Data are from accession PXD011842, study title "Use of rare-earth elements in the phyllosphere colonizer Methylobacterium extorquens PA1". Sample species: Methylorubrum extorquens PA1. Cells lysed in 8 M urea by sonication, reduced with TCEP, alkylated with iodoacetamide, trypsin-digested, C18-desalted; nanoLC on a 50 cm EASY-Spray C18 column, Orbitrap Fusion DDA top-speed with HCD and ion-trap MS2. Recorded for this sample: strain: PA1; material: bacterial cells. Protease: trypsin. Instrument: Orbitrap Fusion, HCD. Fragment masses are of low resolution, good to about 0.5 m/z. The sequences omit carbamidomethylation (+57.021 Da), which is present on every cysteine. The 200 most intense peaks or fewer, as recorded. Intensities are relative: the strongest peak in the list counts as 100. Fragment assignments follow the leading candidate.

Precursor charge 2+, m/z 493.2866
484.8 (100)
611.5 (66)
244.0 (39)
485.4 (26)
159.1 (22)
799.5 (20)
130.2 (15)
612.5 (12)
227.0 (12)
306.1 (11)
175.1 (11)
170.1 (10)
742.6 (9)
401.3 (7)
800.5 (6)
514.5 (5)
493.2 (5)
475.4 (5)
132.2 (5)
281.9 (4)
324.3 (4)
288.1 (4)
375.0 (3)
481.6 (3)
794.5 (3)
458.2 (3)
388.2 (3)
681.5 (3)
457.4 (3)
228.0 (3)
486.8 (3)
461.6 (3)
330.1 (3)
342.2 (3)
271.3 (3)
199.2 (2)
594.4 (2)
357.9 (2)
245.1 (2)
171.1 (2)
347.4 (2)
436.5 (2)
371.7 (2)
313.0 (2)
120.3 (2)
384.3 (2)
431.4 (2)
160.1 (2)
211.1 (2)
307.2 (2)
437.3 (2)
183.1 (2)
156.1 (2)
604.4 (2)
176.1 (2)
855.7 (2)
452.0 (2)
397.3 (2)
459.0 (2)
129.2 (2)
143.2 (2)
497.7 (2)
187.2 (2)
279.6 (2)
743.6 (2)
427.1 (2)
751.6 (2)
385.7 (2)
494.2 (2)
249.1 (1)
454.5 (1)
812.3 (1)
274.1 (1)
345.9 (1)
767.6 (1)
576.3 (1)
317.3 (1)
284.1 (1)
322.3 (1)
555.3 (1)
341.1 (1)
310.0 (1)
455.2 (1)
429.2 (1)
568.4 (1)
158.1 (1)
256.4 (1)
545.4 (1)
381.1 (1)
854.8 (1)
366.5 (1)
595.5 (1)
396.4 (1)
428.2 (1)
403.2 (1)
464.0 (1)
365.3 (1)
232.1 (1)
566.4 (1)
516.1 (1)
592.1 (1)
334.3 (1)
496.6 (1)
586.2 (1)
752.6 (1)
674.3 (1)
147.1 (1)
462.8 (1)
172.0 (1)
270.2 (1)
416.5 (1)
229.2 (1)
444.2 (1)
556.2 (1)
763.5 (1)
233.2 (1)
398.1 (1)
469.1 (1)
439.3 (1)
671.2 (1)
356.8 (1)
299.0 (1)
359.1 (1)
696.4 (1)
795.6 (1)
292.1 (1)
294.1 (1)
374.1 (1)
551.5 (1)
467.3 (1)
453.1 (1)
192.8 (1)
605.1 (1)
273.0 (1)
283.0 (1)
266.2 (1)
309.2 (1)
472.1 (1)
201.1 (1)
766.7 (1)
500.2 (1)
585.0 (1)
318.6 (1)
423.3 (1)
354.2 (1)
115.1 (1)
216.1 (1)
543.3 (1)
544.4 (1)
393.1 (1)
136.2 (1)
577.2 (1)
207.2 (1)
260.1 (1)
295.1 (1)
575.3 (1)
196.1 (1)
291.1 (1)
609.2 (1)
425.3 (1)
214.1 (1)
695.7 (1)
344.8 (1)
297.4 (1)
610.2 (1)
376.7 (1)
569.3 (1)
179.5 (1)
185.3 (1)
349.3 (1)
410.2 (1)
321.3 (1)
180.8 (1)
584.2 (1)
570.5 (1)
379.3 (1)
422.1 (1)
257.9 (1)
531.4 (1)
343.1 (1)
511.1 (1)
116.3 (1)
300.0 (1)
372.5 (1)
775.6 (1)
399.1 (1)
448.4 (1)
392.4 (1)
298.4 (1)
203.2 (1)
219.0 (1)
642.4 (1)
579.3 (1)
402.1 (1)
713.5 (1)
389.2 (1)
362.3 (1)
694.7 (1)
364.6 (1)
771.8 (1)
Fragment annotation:
y1 175.1
b2-NH3 227.0
b2 244.0
y2 288.1
y5(2+) 306.1
b3 375.0
y3-NH3 384.3
y3 401.3
y3 M+1 402.1
p-H2O(2+) 484.8
y4 514.5
y5-NH3 594.4
y5-NH3 M+1 595.5
y5 611.5
y5 M+1 612.5
y6 742.6
y6 M+1 743.6
y7 799.5
y7 M+1 800.5
Ranking:
1. WGMPLLLR, firm, 99%
Modifications: none
Chemical formula: C47H76N12O9S
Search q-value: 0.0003
Observed mass: 984.559 Da
Order not shown by the fragments: none